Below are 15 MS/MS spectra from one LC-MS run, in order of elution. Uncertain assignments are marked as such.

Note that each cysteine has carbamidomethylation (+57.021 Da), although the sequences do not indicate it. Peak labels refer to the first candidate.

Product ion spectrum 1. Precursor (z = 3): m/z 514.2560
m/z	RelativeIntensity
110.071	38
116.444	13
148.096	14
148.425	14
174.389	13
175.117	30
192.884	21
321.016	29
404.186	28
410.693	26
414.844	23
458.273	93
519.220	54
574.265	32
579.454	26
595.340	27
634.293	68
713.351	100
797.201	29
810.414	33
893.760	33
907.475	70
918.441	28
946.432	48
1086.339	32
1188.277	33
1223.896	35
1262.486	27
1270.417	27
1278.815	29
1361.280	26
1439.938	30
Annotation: [(110.071, "imm. H"), (175.117, "y1"), (458.273, "y4"), (519.220, "int(CSK[Dimethyl]D)"), (595.340, "y5"), (634.293, "b5"), (713.351, "y13++"), (810.414, "y8"), (907.475, "y9"), (918.441, "a9"), (946.432, "b9")]
Top hit: [Dimethyl]-SCSK[Dimethyl]DPSGAHPSVR (about even)
Precursor neutral mass: 1539.746 Da

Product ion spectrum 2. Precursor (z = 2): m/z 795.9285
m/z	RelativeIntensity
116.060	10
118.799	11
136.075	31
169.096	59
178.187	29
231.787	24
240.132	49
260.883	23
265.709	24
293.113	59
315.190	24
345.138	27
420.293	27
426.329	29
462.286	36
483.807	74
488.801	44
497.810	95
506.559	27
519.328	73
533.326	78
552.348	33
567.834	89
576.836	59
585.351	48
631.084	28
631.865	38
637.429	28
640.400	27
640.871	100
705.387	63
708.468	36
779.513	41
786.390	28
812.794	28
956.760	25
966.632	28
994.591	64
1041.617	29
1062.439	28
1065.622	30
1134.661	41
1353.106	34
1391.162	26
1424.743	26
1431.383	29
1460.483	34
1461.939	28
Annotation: [(136.075, "imm. Y"), (169.096, "b2"), (240.132, "b3"), (293.113, "y2-H2O"), (345.138, "int(SQE)"), (488.801, "b10-H2O++"), (497.810, "b10++"), (533.326, "b11++"), (552.348, "b6"), (567.834, "b12-H2O++"), (576.836, "b12++"), (631.865, "b13-H2O++"), (640.871, "b13++"), (705.387, "b14++"), (708.468, "b7"), (779.513, "b8"), (994.591, "b10"), (1065.622, "b11"), (1134.661, "b12-H2O")]
Top hit: APAVGK[Dimethyl]K[Dimethyl]ASQASQEY (highly likely)
Molecular formula: C70H115N19O23
Error: +0.7 ppm
From protein: Histone H2AX (H2ax, P27661)
Taxon: Mus musculus
Precursor neutral mass: 1589.842 Da
Residues whose order the peaks leave open: A1-P2, V4-K6, S9-Q10

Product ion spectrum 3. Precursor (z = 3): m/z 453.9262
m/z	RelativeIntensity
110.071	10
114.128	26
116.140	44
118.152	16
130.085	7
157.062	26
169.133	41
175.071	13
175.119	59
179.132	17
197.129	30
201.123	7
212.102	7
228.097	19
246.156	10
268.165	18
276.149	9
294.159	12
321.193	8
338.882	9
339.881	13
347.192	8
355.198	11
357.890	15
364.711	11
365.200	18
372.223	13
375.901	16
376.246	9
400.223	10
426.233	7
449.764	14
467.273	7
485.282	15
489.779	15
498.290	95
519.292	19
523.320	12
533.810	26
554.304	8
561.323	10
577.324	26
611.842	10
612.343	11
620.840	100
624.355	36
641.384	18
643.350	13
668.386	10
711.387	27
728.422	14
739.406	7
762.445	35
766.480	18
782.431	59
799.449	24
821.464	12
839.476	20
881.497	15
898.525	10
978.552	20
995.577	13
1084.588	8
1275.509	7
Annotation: [(157.062, "int(SS-H2O)"), (169.133, "int(PV-CO)"), (175.071, "int(SS)"), (175.119, "y1"), (179.132, "a2"), (197.129, "int(PV)"), (212.102, "int(PN)"), (268.165, "int(APV)"), (276.149, "b3-H2O"), (294.159, "b3"), (321.193, "y5++"), (347.192, "b4-H2O"), (355.198, "int(SAPV)"), (364.711, "y6++"), (365.200, "b4"), (400.223, "y7++"), (449.764, "y8++"), (467.273, "int(PNVR)"), (489.779, "y9-NH3++"), (498.290, "y9++"), (533.810, "y10++"), (561.323, "b6"), (577.324, "y11++"), (611.842, "y12-H2O++"), (612.343, "y12-H2O++ isotope"), (620.840, "y12++"), (624.355, "y5-NH3"), (641.384, "y5"), (711.387, "y6-NH3"), (728.422, "y6"), (782.431, "y7-NH3"), (799.449, "y7"), (881.497, "y8-NH3"), (898.525, "y8"), (978.552, "y9-NH3"), (995.577, "y9")]
Top hit: [Dimethyl:2H(4)]-SSSAPVASPNVRR (highly likely)
Molecular formula: C56H94[2H]4N20O19
Error: -0.0 ppm
Precursor neutral mass: 1358.757 Da
Residues whose order the peaks leave open: P9-R12

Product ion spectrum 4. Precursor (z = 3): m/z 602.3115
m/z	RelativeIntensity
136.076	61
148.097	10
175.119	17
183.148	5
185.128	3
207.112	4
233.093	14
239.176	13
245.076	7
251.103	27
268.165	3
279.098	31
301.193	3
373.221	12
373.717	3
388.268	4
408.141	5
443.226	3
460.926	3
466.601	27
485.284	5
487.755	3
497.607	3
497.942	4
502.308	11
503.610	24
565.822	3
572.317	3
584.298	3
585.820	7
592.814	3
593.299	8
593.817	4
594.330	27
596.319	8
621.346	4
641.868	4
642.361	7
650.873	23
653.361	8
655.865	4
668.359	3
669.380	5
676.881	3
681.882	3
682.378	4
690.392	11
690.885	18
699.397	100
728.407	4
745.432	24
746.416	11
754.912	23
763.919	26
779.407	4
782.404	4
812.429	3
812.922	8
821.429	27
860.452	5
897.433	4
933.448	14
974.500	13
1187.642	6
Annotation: [(136.076, "imm. Y"), (175.119, "y1"), (245.076, "int(DE)"), (251.103, "a2"), (268.165, "int(PLG)"), (279.098, "b2"), (301.193, "y5++"), (373.221, "y7++"), (388.268, "y3"), (408.141, "b3"), (443.226, "int(GK[Dimethyl]ND)"), (466.601, "y13+++"), (485.284, "y4-NH3"), (487.755, "y9++"), (502.308, "y4"), (565.822, "y10++"), (585.820, "y11-NH3++"), (594.330, "y11++"), (641.868, "y12-H2O++"), (642.361, "y12-NH3++"), (650.873, "y12++"), (653.361, "int(PLGK[Dimethyl]ND)"), (690.392, "y13-H2O++"), (690.885, "y13-NH3++"), (699.397, "y13++"), (728.407, "y7-NH3"), (745.432, "y7"), (754.912, "y14-H2O++"), (763.919, "y14++"), (812.429, "y15-H2O++"), (812.922, "y15-NH3++"), (821.429, "y15++"), (860.452, "y8"), (974.500, "y9"), (1187.642, "y11")]
Top hit: YDEPLGK[Dimethyl]NDGSVNGK[Dimethyl]R (highly likely)
Molecular formula: C77H125N23O27
Error: +0.6 ppm
From protein: Tubulin-folding cofactor B (Tbcb, Q9D1E6)
Taxon: Mus musculus
Precursor neutral mass: 1803.913 Da
Residues whose order the peaks leave open: G10-S11, G14-K15

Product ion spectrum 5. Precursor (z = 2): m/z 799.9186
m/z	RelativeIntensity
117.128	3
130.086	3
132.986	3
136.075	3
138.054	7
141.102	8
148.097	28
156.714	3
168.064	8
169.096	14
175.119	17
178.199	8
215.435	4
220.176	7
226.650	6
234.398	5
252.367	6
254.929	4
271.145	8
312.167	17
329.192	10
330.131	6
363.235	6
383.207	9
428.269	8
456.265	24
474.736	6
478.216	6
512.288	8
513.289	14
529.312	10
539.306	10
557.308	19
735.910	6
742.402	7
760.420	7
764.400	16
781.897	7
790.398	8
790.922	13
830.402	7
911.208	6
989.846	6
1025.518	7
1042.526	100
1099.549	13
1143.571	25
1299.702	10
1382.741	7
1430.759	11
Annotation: [(141.102, "a2"), (169.096, "b2"), (175.119, "y1"), (312.167, "y3-NH3"), (329.192, "y3"), (428.269, "a4"), (456.265, "b4"), (529.312, "a5"), (539.306, "b5-H2O"), (557.308, "b5"), (764.400, "y15++"), (790.922, "precursor-H2O++"), (1042.526, "y11"), (1143.571, "y12"), (1299.702, "y13"), (1430.759, "y14")]
Top hit: APMK[Dimethyl]TPGQGSISSPGR (about even)
Precursor neutral mass: 1597.823 Da

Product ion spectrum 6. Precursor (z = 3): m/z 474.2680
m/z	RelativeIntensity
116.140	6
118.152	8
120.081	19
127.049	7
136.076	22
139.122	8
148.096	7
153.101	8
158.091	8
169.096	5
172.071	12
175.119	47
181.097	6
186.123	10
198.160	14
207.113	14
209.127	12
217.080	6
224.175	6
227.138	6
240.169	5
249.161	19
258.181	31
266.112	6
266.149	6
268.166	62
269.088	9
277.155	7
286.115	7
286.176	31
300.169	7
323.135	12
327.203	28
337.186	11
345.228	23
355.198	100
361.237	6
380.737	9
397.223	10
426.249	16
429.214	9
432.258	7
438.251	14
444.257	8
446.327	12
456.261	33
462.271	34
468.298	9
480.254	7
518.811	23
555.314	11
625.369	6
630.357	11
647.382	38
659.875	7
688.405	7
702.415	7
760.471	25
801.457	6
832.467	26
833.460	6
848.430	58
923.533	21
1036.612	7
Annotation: [(136.076, "imm. Y"), (158.091, "y1-NH3"), (172.071, "b2"), (175.119, "y1"), (269.088, "b3-NH3"), (286.115, "b3"), (327.203, "int(NVL)"), (380.737, "y6++"), (462.271, "y7++"), (480.254, "b5-H2O"), (518.811, "y8++"), (625.369, "y10++"), (630.357, "y5-NH3"), (647.382, "y5"), (760.471, "y6"), (923.533, "y7"), (1036.612, "y8")]
Top hit: GNNVLYISTQK[Dimethyl]R (highly likely)
Molecular formula: C62H105N19O19
Error: -0.9 ppm
From protein: U6 snRNA-associated Sm-like protein LSm6 (Lsm6, P62313)
Taxon: Mus musculus
Precursor neutral mass: 1419.782 Da
Residues whose order the peaks leave open: G1-N2, S8-K11

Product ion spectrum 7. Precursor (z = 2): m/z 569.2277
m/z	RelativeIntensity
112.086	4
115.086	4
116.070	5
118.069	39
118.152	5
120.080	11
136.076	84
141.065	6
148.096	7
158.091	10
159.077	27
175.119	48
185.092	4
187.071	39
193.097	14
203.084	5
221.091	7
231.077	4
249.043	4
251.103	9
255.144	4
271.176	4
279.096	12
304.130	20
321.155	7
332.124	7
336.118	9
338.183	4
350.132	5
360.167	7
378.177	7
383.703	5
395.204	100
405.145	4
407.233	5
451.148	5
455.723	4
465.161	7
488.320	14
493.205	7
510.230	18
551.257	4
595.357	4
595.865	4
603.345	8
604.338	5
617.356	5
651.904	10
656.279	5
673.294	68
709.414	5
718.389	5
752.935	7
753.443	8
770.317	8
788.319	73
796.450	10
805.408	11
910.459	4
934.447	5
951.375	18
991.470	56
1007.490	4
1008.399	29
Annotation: none made
Top hit: unknown
Precursor neutral mass: 1136.441 Da

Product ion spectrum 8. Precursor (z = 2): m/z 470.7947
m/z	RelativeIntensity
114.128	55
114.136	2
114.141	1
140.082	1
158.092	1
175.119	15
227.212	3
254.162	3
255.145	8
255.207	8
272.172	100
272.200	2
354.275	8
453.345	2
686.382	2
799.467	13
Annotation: [(114.128, "a1"), (158.092, "y1-NH3"), (175.119, "y1"), (227.212, "a2"), (254.162, "y2-H2O"), (255.145, "y2-NH3"), (255.207, "b2"), (272.172, "y2"), (354.275, "b3"), (453.345, "b4"), (686.382, "y6"), (799.467, "y7")]
Top hit: [Dimethyl]-LLVVTDPR (highly likely)
Molecular formula: C43H77N11O12
Error: -0.5 ppm
From protein: Small ribosomal subunit protein uS2 (Rpsa, P14206)
Taxon: Mus musculus
Precursor neutral mass: 939.575 Da
Residues whose order the peaks leave open: T5-D6

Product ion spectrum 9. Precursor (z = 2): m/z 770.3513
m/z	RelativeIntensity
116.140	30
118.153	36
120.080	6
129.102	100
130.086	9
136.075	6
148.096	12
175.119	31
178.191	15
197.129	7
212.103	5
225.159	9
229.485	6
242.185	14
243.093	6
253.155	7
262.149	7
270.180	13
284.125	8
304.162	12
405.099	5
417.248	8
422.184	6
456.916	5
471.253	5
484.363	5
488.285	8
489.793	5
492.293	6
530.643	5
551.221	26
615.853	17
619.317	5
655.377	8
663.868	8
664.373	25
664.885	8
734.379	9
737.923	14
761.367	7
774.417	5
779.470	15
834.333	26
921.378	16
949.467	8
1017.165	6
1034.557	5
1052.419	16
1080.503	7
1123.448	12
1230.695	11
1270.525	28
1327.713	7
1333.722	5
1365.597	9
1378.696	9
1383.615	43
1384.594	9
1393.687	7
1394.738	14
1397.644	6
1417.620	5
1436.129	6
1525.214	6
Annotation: [(120.080, "imm. F"), (129.102, "a1"), (175.119, "y1"), (242.185, "a2"), (253.155, "b2-NH3"), (262.149, "y2"), (270.180, "b2"), (284.125, "int(PAD)"), (417.248, "b3"), (422.184, "y3"), (471.253, "b4-NH3"), (488.285, "b4"), (551.221, "y4"), (619.317, "b5"), (834.333, "y7"), (921.378, "y8"), (1052.419, "y9"), (1123.448, "y10"), (1270.525, "y11"), (1365.597, "b12"), (1383.615, "y12")]
Top hit: [Dimethyl]-QLFAMSPADECSR (highly likely)
Molecular formula: C64H102N18O22S2
Error: +1.5 ppm
From protein: Transmembrane protein 178B (Tmem178b, A0A5F8MQ13)
Taxon: Mus musculus
Precursor neutral mass: 1538.688 Da
Residues whose order the peaks leave open: P7-D9

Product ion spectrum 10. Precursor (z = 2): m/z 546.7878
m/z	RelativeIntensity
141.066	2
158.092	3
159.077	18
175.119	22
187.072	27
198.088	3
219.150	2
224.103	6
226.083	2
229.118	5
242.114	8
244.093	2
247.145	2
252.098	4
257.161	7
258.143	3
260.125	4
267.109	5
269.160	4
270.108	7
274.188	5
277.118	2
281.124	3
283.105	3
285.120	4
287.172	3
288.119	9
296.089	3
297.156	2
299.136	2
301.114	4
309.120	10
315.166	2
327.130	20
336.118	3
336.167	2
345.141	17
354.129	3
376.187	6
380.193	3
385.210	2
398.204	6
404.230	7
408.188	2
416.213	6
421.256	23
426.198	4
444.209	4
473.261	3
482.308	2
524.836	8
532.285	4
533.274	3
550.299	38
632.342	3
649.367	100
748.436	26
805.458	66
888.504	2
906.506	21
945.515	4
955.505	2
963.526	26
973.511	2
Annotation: none made
Top hit: not identified
Precursor neutral mass: 1091.561 Da

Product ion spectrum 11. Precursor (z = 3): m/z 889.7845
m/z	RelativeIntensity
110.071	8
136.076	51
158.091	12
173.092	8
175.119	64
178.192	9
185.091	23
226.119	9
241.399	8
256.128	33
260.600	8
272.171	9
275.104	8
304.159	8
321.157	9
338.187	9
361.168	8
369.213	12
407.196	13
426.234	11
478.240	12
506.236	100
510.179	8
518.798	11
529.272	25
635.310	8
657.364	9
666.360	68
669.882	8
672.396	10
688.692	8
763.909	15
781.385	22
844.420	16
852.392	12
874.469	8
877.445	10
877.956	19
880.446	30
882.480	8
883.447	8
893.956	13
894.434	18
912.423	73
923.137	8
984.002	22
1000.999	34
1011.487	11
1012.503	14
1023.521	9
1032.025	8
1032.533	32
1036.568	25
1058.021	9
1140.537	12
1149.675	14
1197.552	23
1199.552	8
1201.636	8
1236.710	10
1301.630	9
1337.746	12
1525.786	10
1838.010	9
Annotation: [(136.076, "imm. Y"), (158.091, "y1-NH3"), (175.119, "y1"), (321.157, "y2-NH3"), (338.187, "y2"), (407.196, "int(PPPD)"), (518.798, "y8++"), (635.310, "int(PPPDVE)"), (666.360, "y5"), (781.385, "y6"), (880.446, "y7"), (1036.568, "y8"), (1149.675, "y9"), (1236.710, "y10"), (1337.746, "y11")]
Top hit: SYGR[Dimethyl]PPPDVEGM[Oxidation]TSLK[Dimethyl]VDNLTYR (less likely)
Precursor neutral mass: 2666.332 Da

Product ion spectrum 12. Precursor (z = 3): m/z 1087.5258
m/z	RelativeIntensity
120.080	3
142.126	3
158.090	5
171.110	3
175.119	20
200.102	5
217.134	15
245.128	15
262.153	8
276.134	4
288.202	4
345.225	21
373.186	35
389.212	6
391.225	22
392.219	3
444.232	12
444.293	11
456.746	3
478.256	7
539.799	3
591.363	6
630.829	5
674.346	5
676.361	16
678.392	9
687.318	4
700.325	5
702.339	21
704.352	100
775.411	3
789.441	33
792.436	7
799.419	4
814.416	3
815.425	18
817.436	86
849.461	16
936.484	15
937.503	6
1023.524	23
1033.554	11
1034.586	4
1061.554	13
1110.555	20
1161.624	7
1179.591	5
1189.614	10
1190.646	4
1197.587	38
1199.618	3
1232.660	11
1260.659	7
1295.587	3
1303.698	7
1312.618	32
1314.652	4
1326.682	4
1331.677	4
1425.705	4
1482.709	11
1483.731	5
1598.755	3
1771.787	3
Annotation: [(120.080, "imm. F"), (158.090, "y1-NH3"), (175.119, "y1"), (200.102, "int(QA)"), (217.134, "int(PF-CO)"), (245.128, "int(PF)"), (276.134, "int(FQ)"), (288.202, "y2"), (345.225, "y3"), (373.186, "int(PFQ)"), (391.225, "b3"), (444.293, "y4"), (478.256, "b4"), (591.363, "y5"), (630.829, "b11++"), (676.361, "a6"), (678.392, "y6"), (687.318, "b6-NH3"), (704.352, "b6"), (775.411, "y7-NH3"), (789.441, "a7"), (792.436, "y7"), (799.419, "b7-H2O"), (817.436, "b7"), (849.461, "y8"), (936.484, "y9"), (1023.524, "y10"), (1061.554, "b9"), (1110.555, "y11"), (1161.624, "a10"), (1179.591, "y12-H2O"), (1189.614, "b10"), (1197.587, "y12"), (1232.660, "a11"), (1260.659, "b11"), (1295.587, "y13-NH3"), (1303.698, "a12"), (1312.618, "y13"), (1314.652, "b12-NH3"), (1331.677, "b12"), (1425.705, "y14"), (1482.709, "y15"), (1771.787, "y18")]
Top hit: [Dimethyl:2H(4)]-RSDSPEIPFQAATGSSDGLDSSSSGNSFVGLR (highly likely)
Molecular formula: C136H210[2H]4N40O53
Error: +0.8 ppm
Precursor neutral mass: 3259.556 Da
Residues whose order the peaks leave open: R1-D3, P5-E6, P8-F9, T13-G14, S15-D17

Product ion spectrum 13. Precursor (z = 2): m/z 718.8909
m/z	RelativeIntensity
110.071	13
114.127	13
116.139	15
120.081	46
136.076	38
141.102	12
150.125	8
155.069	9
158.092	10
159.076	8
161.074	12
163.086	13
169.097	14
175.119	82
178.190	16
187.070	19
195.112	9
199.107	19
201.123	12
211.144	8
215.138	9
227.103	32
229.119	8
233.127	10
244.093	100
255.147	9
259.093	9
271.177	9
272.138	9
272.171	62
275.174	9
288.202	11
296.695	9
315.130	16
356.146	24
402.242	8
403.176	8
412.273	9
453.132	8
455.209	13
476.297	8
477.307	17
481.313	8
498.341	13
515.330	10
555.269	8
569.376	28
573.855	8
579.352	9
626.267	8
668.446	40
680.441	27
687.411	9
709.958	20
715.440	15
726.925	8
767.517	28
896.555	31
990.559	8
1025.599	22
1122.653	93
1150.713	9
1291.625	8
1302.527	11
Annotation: none made
Top hit: unknown
Precursor neutral mass: 1435.767 Da

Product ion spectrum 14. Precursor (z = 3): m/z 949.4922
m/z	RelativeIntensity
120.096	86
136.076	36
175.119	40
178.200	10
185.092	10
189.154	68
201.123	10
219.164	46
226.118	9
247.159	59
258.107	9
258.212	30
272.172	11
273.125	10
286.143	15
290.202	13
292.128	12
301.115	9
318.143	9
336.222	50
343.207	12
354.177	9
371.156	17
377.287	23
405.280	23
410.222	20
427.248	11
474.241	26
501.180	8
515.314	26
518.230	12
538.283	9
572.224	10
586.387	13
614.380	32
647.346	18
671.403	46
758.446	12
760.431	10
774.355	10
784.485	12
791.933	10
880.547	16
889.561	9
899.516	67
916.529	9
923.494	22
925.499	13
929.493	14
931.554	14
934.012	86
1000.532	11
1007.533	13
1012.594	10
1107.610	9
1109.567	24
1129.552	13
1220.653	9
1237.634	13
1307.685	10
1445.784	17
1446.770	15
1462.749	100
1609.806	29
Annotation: [(120.096, "a1"), (136.076, "imm. Y"), (175.119, "y1"), (201.123, "int(LS)"), (219.164, "a2"), (226.118, "int(PQ)"), (247.159, "b2"), (258.107, "int(QE)"), (258.212, "int(PK[Dimethyl:2H(4)])"), (292.128, "int(YQ)"), (354.177, "int(PQQ)"), (405.280, "int(PK[Dimethyl:2H(4)]F)"), (410.222, "b3"), (538.283, "b4"), (647.346, "y6"), (758.446, "int(PK[Dimethyl:2H(4)]FPQQ)"), (760.431, "y7"), (923.494, "y8"), (925.499, "y15-NH3++"), (934.012, "y15++"), (1109.567, "y9"), (1462.749, "y12")]
Top hit: [Dimethyl:2H(4)]-DVYQEPTDPK[Dimethyl:2H(4)]FPQQWYLSGVTQR (highly likely)
Molecular formula: C131H184[2H]8N32O39
Error: +0.7 ppm
From protein: Furin (Furin, P23188)
Taxon: Mus musculus
Precursor neutral mass: 2845.455 Da
Residues whose order the peaks leave open: D1-V2, E5-D8, P9-F11, P12-Q14, S18-Q22

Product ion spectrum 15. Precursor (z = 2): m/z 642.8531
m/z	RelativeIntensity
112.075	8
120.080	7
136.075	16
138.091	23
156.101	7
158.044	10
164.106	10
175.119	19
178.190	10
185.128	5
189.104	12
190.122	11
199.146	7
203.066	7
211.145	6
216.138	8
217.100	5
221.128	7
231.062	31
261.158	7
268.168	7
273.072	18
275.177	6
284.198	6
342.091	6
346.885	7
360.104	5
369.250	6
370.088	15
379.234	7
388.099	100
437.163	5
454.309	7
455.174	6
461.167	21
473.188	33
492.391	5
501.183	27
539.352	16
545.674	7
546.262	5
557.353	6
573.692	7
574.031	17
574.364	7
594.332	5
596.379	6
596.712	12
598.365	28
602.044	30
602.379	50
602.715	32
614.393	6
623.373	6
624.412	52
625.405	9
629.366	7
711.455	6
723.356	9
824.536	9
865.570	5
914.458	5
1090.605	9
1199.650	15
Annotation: [(175.119, "y1"), (189.104, "a2"), (217.100, "b2"), (461.167, "b4"), (598.365, "y5"), (711.455, "y6"), (824.536, "y7"), (1199.650, "y10")]
Top hit: [Dimethyl]-GMEDLIPLVNR (about even)
Precursor neutral mass: 1283.692 Da

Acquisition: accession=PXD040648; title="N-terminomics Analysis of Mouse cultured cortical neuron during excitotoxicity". Material from Mus musculus was analysed. The study asks which neuronal proteins are proteolytically processed during glutamate-induced excitotoxicity, using N-terminomics (TAILS) on cultured mouse cortical neurons. Untreated neurons and neurons treated with 100 µM glutamate, with or without 20 µM calpeptin, for 30 or 240 min were differentially dimethyl-labelled and combined 1:1, in three biological replicates. These runs appear to be fractions of a calpeptin plus glutamate, 240 min, replicate 3 mix. Conditions of this sample: strain: C57BL/6; material: primary cortical neurons (embryonic, 7 days in vitro); medium: neurobasal medium with B27; extract: N-terminal peptide enrichment (TAILS); fraction: fraction 1. The peptides come from proteins digested with trypsin. Spectra were acquired by HCD fragmentation; the instrument was LTQ Orbitrap.